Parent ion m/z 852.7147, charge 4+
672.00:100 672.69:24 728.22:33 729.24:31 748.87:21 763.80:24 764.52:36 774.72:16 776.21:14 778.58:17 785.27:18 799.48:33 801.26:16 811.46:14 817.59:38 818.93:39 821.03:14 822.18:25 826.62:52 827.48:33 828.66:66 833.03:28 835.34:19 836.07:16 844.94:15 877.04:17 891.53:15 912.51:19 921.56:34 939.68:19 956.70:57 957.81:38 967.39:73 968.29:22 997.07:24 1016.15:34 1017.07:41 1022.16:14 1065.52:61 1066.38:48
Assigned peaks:
  811.46 b7
  828.66 y16^2+
  877.04 b17^2+
  956.70 y19^2+
  967.39 y29^3+
  1065.52 y31^3+
Candidates:
1. LTFFNSTLN(+0.98)TSGLVAQGEALPIPGAHRPGLVTK (very weak)
2. LTFFN(+0.98)STLNTSGLVAQGEALPIPGAHRPGLVTK (very weak)
3. LTFFNSTLNTSGLVAQ(+0.98)GEALPIPGAHRPGLVTK (very weak)
Precursor neutral mass: 3406.830 Da

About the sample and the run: Proteolysis was carried out with trypsin. MS2 fragmentation method: CID. MS2 resolution: low (0.5 m/z tolerance).